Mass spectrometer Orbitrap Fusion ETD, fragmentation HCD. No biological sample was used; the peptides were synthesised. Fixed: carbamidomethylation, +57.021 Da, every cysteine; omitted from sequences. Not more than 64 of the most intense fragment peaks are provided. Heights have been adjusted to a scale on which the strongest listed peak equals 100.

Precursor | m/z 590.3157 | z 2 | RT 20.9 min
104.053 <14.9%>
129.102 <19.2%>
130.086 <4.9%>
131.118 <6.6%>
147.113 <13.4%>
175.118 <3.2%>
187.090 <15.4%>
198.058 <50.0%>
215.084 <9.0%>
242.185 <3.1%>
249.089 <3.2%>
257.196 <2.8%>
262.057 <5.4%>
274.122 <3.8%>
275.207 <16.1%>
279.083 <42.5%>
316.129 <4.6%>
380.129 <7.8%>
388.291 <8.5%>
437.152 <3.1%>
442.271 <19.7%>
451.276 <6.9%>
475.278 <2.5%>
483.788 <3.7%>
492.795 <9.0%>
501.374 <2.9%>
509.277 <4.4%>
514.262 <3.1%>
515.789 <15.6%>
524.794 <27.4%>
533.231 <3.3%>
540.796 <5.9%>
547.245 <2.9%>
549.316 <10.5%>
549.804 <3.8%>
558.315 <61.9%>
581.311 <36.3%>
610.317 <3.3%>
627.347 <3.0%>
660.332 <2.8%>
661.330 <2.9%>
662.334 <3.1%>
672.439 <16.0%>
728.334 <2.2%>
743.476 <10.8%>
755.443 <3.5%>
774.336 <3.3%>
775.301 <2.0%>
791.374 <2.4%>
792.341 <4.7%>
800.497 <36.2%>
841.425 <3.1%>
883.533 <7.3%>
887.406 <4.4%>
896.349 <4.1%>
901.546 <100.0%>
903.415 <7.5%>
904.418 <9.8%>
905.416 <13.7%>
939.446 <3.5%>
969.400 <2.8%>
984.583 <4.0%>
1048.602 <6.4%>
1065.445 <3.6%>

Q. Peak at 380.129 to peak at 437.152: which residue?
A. The observed gap, 57.023, agrees with the residue mass of glycine (G), 57.021.

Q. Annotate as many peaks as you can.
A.
m/z 147.11: y1 +K
m/z 275.21: y2 +K
m/z 388.29: y3 +L
m/z 501.37: y4 +I
m/z 672.44: y6 +GN
m/z 743.48: y7 +A
m/z 800.50: y8 +G
m/z 901.55: y9 +T
m/z 451.28: y9^2+
m/z 524.79: y10^2+ +M[+15.9949]
m/z 279.08: b2 +MM[+15.9949]
m/z 380.13: b3 +T
m/z 437.15: b4 +G
m/z 792.34: b8
m/z 905.42: b9 +L
m/z 129.10: y1-18
m/z 130.09: y1-17
m/z 257.20: y2-18
m/z 883.53: y9-18
m/z 442.27: y9-18^2+
m/z 984.58: y10-64
m/z 492.80: y10-64^2+
m/z 515.79: y10-18^2+
m/z 215.08: b2-64
m/z 316.13: b3-64
m/z 728.33: b8-64
m/z 841.43: b9-64
m/z 887.41: b9-18
m/z 558.32: parent-64^2+
m/z 581.31: parent-18^2+
m/z 242.19: LK internal
m/z 249.09: M[+15.9949]T internal
m/z 104.05: immonium M

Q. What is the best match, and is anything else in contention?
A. MM[+15.9949]TGAGNILKK
How sure: very strong, 98%

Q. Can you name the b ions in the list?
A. b2, b3, b4, b8 and b9.